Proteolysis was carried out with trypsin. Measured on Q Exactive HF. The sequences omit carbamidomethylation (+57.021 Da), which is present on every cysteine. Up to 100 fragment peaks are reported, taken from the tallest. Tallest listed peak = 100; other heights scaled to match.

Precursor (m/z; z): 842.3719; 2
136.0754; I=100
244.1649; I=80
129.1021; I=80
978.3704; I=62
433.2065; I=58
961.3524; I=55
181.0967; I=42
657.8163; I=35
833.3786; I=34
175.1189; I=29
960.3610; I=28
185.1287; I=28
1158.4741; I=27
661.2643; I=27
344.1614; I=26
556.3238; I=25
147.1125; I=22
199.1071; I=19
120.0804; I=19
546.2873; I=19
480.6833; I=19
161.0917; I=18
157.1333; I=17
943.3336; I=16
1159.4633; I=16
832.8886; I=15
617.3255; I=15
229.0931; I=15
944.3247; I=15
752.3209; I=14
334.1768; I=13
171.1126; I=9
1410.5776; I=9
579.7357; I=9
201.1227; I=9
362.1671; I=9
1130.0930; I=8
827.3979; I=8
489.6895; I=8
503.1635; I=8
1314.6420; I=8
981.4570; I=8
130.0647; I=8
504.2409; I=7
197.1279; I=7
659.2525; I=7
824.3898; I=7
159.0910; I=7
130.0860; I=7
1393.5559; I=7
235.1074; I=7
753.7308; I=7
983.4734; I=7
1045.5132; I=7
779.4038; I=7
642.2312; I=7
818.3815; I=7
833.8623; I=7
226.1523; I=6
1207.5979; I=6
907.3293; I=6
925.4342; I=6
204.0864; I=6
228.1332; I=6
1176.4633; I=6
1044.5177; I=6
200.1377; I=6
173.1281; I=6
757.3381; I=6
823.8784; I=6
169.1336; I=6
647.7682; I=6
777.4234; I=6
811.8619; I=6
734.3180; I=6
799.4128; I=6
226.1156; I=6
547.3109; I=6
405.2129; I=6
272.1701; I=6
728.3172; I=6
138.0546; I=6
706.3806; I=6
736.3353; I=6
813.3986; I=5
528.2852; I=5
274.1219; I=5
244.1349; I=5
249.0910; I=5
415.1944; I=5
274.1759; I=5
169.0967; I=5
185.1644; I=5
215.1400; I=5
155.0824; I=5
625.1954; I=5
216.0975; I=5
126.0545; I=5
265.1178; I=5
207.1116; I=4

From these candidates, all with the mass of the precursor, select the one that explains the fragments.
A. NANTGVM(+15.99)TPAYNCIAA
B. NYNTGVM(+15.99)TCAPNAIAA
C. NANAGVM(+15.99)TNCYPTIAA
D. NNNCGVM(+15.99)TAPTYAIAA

NNNCGVM(+15.99)TAPTYAIAA, labeled D. Compare the matched b and y ions: 3 for A, 3 for B, 3 for C and 11 for D.

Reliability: 90%
Explained peaks: {"136.0754": "immonium Y", "161.0917": "y2+", "229.0931": "b2+", "274.1759": "y3+", "344.1614": "int PTY-H2O", "362.1671": "int PTY", "433.2065": "int APTY", "503.1635": "b4+", "546.2873": "int PTYAI", "617.3255": "int PTYAIA", "642.2312": "b6-NH3+", "659.2525": "b6+", "706.3806": "y7+", "777.4234": "y8+", "833.3786": "prec-H2O++", "833.8623": "prec-NH3++", "907.3293": "b8+", "960.3610": "b9-H2O+", "961.3524": "b9-NH3+", "978.3704": "b9+", "1158.4741": "b11-H2O+", "1159.4633": "b11-NH3+", "1176.4633": "b11+", "1393.5559": "b13-NH3+", "1410.5776": "b13+"}